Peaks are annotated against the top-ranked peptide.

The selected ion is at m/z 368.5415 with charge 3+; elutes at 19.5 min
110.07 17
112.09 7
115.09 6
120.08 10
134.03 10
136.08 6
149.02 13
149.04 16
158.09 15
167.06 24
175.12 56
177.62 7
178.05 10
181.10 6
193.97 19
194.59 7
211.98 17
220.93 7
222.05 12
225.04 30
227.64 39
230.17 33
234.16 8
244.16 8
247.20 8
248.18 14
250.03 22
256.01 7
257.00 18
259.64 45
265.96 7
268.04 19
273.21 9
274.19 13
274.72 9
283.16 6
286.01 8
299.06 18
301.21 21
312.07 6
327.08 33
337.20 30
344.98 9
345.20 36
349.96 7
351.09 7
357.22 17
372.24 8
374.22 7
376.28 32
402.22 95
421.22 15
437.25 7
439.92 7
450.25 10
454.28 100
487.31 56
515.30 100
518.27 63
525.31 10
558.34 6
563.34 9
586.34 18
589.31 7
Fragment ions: 175.12 -> y1, 274.19 -> y2, 421.22 -> y3, 518.27 -> y4, 259.64 -> y4²⁺, 589.31 -> y5, 345.20 -> b1, 402.22 -> b2, 515.30 -> b3, 586.34 -> b4, 158.09 -> y1-NH3, 357.22 -> y3-CH4SO, 454.28 -> y4-CH4SO, 227.64 -> y4-CH4SO²⁺, 525.31 -> y5-CH4SO, 374.22 -> a2, 487.31 -> a3, 558.34 -> a4, 112.09 -> immonium R-NH3, 230.17 -> intact tag
Match: [+229.1629]-N[+0.9840]GIAPM[+15.9949]VR [high]
Modified residues: a TMT 6/10/11-plex tag on the N-terminus, deamidation on N1 and oxidation on M6; Explained intensity: 57%; Bond coverage: 7 of 7; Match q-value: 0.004; Protein: Sulfite reductase (tusE, A0A6P1ZFL0); Residues: 60-67; Organism: Oceanidesulfovibrio marinus; Observed mass: 1102.603 Da; Order taken from the database: none

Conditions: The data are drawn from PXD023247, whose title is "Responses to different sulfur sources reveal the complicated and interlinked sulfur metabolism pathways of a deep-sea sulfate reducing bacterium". Sample: Oceanidesulfovibrio marinus. Sample conditions: run type: fraction series; strain: CS1; material: cells. Digestion was done with trypsin. Mass spectrometer Q Exactive Plus, fragmentation HCD.